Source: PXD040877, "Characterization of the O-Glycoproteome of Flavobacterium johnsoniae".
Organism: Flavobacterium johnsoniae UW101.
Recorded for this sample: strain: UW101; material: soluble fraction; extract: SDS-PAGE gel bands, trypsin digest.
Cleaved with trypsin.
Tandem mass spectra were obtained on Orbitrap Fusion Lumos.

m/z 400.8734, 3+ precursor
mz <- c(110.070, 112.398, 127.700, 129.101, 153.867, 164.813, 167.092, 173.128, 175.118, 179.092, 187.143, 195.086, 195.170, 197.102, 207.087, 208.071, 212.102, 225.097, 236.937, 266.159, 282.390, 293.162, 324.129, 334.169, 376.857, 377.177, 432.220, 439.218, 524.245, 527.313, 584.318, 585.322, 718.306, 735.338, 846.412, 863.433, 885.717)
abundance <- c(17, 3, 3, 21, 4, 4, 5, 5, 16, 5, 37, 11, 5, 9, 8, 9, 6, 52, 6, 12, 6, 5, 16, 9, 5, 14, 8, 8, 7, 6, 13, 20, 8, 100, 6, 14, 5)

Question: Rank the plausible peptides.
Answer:
1) ISHKPNFSDR, 99%

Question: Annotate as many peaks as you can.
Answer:
mz,ion
110.070,H immonium
173.128,a2
175.118,y1
197.102,SH-CO internal
207.087,SH-H2O internal
212.102,PN internal
225.097,SH internal
266.159,HK internal
334.169,y8^3
377.177,y3
432.220,y7^2
524.245,y4
718.306,y6-NH3
735.338,y6
846.412,y7-NH3
863.433,y7